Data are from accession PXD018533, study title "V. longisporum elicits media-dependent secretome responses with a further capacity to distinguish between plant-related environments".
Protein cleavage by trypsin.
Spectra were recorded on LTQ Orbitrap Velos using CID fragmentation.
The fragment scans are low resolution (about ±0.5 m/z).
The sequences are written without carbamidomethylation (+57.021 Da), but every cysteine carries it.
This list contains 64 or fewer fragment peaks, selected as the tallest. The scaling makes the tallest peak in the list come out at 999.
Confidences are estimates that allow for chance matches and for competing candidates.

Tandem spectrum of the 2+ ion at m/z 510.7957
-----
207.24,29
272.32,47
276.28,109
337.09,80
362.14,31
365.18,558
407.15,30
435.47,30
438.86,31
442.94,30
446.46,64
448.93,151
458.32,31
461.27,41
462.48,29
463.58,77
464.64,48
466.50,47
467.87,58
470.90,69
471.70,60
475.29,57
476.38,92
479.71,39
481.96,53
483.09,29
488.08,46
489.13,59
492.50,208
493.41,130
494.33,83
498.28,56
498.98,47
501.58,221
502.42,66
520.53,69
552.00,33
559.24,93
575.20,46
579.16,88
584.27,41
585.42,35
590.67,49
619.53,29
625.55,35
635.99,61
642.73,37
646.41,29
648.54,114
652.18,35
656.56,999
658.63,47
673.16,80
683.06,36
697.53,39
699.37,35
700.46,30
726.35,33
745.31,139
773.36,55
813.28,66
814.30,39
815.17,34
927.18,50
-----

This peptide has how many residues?
The peptide is 10 residues long.

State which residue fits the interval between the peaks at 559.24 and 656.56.
The residue mass of proline (P) is 97.05, which matches the gap of 97.32.

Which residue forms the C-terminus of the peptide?
Arginine, R.

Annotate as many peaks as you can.
276.28 is y2 +TR, 559.24 is y5 +LAV, 656.56 is y6 +P, 365.18 is b4, 646.41 is b7 +PLA, 745.31 is b8 +V, 337.09 is a4

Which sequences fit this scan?
  [Gln->pyro-Glu]-QPGVPLAVTR (strong)

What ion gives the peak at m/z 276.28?
The m/z 276.28 peak is y2, meaning the last 2 residues (TR), charge 1+.

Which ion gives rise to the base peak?
The ion y6 accounts for m/z 656.56: the last 6 residues (PLAVTR), charge 1+.